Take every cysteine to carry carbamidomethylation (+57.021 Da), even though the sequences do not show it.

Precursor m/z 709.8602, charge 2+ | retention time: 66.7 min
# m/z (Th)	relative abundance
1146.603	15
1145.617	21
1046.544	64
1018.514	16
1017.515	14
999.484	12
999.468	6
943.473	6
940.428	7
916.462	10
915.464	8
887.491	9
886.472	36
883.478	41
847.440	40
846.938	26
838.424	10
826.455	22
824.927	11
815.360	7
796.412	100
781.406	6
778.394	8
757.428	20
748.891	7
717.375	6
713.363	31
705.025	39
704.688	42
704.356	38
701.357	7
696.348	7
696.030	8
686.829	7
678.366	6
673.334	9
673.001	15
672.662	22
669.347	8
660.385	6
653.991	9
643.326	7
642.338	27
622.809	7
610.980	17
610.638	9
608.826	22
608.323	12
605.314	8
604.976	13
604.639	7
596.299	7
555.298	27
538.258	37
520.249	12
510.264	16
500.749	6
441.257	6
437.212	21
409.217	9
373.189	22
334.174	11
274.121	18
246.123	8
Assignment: LCVYGLASPPWR (99%)
Molecular formula: C66H99N17O16S
Calculated mass: 1417.7176 Da
Mass error: -8.3 ppm
Matched intensity: 28%
Bond coverage: 7 of 11
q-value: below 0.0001
Protein match: Protein THEMIS2 (THEMIS2, Q5TEJ8)
Position in protein: 289-300
Protein's organism: Homo sapiens
Order taken from the database: L1-C2, P9-R12
Ions assigned: 246.12 is a2; 274.12 is b2; 334.17 is internal-YGL; 373.19 is b3; 555.30 is y4; 642.34 is y5; 696.35 is y6-17; 701.36 is precursor-17^2; 713.36 is y6; 826.46 is y7; 883.48 is y8; 943.47 is b9-18; 1046.54 is y9; 1145.62 is y10

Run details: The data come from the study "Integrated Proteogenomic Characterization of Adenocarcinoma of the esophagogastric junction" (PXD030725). The sample comes from Homo sapiens. The sample: material: esophagogastric junction tissue. The protease here was trypsin. Run on autoflex.